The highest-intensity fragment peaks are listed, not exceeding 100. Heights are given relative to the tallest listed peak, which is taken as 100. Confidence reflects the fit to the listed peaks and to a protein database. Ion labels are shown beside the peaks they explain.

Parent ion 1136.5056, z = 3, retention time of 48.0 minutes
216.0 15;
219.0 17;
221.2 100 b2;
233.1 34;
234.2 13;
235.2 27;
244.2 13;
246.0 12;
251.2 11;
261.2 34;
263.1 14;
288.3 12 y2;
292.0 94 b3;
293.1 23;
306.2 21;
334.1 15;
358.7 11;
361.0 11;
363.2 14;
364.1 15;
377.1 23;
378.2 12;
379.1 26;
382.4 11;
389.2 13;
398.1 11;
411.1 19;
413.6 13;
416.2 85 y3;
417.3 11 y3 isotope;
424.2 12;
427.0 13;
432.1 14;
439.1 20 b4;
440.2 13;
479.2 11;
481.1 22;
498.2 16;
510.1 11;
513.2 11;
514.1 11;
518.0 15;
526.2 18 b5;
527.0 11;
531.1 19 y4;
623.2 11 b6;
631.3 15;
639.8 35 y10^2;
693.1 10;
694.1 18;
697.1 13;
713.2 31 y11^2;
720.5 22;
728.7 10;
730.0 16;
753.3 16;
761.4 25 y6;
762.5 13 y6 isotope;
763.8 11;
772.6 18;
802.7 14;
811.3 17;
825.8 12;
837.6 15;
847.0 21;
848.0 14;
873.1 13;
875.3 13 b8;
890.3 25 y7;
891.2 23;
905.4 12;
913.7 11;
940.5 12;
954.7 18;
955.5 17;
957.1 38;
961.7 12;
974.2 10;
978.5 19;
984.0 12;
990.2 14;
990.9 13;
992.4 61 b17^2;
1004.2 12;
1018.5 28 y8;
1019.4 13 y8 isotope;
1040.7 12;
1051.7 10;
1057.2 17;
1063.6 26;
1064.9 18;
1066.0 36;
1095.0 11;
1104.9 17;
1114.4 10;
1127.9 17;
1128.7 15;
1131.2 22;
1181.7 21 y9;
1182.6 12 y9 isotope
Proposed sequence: GYAFSPDHEMQREFESAFPYQETEDQLR
Match probability: 0.99
Monoisotopic mass: 3406.4837 Da; Mass error: +3.3 ppm; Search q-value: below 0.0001; Protein: Transcription-repair-coupling factor (mfd, P37474); Position in protein: 603-630; Species: Bacillus subtilis; Observed mass: 3406.495 Da; Order not fixed by the main ion series: G1-Y2, D7-H8, E9-A17, T23-E24, L27-R28

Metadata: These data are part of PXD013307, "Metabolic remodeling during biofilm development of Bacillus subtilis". In terms of species, the sample is from Bacillus subtilis subsp. subtilis NCIB 3610 = ATCC 6051 = DSM 10. Recorded for this sample: strain: NCIB 3610; material: pellicle biofilm cells; time: 32 h. Proteins were digested with trypsin. The fragments were produced by HCD. Expect fragment mass errors of up to 0.5 m/z.